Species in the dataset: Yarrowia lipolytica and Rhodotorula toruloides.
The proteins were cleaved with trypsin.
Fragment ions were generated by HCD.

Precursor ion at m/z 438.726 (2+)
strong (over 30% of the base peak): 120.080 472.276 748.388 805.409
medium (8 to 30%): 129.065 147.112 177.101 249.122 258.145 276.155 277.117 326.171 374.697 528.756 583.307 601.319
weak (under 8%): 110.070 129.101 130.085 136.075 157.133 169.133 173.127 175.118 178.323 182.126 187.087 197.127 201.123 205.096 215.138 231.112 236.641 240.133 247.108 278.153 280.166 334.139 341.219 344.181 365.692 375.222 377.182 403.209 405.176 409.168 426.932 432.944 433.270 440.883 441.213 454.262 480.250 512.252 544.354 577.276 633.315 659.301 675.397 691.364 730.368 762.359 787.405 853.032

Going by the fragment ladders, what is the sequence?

Precursor m/z 438.726, charge 2+, neutral mass 875.437 Da.

y ladder from the C-terminus, baseline water + proton = 19.018:
y1 147.112: +128.094 = K
y2 276.155: +129.043 = E
y3 375.222: +99.067 = V
y4 472.276: +97.054 = P
y5 601.319: +129.043 = E
y6 748.388: +147.069 = F
y7 805.409: +57.021 = G
MH+ - last y ion: 71.04 = A

b series from the N-terminal end, starting value H+ (1.007):
b? 129.065: +128.058 = a gap (could be Q, or A + G, in either order)
b? 405.176: +276.111 = a gap (could be E + F, in either order)

So the match is AGFEPVEK, and its mass works out to 875.439 Da.

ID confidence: 99%
Interpreted peaks: y4 at 472.276 | imm F at 120.080 | y7 at 805.409 | y6 at 748.388 | y5-H2O at 583.307 | y5 at 601.319 | internal FE at 277.117 | internal FE-CO at 249.122 | internal GF-CO at 177.101 | b2 at 129.065 | y6^2 at 374.697 | y2 at 276.155 | y1 at 147.112 | internal EPV at 326.171 | y2-H2O at 258.145 | internal GF at 205.096 | y1-H2O at 129.101 | internal PV at 197.127 | y1-NH3 at 130.085 | a4 at 377.182 | y3 at 375.222 | internal PV-CO at 169.133 | y7-H2O at 787.405 | b4 at 405.176 | y4-H2O at 454.262 | y7^2 at 403.209 | y6-H2O^2 at 365.692 | internal GFE at 334.139 | y4^2 at 236.641